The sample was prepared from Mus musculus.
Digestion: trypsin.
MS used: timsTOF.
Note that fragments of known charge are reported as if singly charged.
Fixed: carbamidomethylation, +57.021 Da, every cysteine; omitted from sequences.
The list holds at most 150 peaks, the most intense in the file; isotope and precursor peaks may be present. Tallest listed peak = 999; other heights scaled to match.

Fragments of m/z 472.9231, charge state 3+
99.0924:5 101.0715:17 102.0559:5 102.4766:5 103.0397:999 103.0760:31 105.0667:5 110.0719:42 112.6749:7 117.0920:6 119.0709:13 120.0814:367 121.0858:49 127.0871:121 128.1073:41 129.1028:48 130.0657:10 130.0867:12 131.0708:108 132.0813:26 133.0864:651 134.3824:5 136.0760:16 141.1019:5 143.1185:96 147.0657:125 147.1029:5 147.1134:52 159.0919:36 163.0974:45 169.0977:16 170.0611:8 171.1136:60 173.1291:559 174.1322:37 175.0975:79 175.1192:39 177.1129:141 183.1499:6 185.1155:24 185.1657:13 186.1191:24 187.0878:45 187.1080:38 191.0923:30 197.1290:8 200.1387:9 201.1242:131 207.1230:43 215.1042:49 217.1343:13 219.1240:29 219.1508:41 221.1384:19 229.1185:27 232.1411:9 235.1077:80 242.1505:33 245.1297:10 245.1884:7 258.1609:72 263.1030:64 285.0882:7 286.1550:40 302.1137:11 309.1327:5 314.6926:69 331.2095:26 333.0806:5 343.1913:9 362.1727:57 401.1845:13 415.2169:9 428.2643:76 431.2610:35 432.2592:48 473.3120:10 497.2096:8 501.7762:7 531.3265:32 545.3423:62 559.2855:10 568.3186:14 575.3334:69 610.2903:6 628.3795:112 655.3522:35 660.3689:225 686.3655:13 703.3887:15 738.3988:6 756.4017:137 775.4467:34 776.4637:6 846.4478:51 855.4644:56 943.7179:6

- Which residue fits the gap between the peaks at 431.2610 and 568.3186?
  The residue matching the gap of 137.0576 is histidine (H), residue mass 137.0589.

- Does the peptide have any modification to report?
  Modifications to report: none.

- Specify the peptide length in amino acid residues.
  13 amino acid residues.

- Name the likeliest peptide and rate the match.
  SIVDFVTSHGNIK
Probability: 0.99

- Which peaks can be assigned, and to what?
  a2 at 173.1291 | imm(F) at 120.0814 | y7 at 756.4017 | b2 at 201.1242 | int VDF at 362.1727 | y8 at 855.4644 | y1 at 147.1134 | imm(F) iso1 at 121.0858 | y1-18 at 129.1028 | imm(H) at 110.0719 | a2 iso1 at 174.1322 | y4 at 431.2610 | y6 at 655.3522 | y5 at 568.3186 | y1-17 at 130.0867 | y10(2+) at 559.2855 | b4 at 415.2169 | y9(2+) at 501.7762 | y7-18 at 738.3988 | int HGN at 309.1327

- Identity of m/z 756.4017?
  m/z 756.4017 is assigned as y7, that is, the last 7 residues (TSHGNIK), charge 1+.

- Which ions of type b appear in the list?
  b2 and b4.

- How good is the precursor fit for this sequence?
  From the calculated m/z, 472.9209, an error of +4.6 ppm follows.

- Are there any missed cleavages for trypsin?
  Zero.